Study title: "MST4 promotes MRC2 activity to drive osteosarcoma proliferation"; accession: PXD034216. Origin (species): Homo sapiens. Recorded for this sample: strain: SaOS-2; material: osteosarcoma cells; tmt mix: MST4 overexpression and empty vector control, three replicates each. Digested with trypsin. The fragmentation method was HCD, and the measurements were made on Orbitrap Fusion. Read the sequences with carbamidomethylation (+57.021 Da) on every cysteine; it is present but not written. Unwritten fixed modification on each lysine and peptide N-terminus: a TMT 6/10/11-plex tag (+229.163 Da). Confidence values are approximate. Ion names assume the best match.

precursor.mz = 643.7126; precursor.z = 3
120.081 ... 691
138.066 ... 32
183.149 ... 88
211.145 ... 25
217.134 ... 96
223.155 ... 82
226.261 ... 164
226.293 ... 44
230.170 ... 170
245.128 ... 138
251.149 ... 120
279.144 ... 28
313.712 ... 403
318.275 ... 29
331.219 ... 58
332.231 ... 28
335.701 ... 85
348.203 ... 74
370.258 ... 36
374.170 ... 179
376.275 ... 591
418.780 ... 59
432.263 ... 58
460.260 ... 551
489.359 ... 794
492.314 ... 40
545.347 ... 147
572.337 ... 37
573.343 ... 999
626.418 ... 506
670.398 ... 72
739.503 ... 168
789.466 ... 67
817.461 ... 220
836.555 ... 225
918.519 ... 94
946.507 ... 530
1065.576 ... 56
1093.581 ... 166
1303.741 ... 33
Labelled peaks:
y1: 376.275
y2: 489.359
y3: 626.418
y3++: 313.712
y4: 739.503
y4++: 370.258
y5: 836.555
y5++: 418.780
y6++: 492.314
b1: 331.219
b2: 460.260
b3: 573.343
b4: 670.398
b5: 817.461
b6: 946.507
b7: 1093.581
a2: 432.263
a3: 545.347
a5: 789.466
a6: 918.519
a7: 1065.576
internal IP-CO: 183.149
internal IP: 211.145
internal PF-CO: 217.134
internal LH-CO: 223.155
internal PF: 245.128
internal LH: 251.149
internal PLH: 348.203
internal PFE: 374.170
F immonium: 120.081
cleaved tag: 230.170
Rank 1: TEIPFEFPLHLK
Confidence in the match: 99%
PTMs: only the fixed ones; Elemental formula: C88[13C]8H147N17[15N]2O22; Calculated mass: 1928.1177 Da; Precursor error: -0.9 ppm; Source protein: Vacuolar protein sorting-associated protein 26C (VPS26C, O14972); Position in protein: 89-100; Organism: Homo sapiens; Precursor neutral mass: 1928.116 Da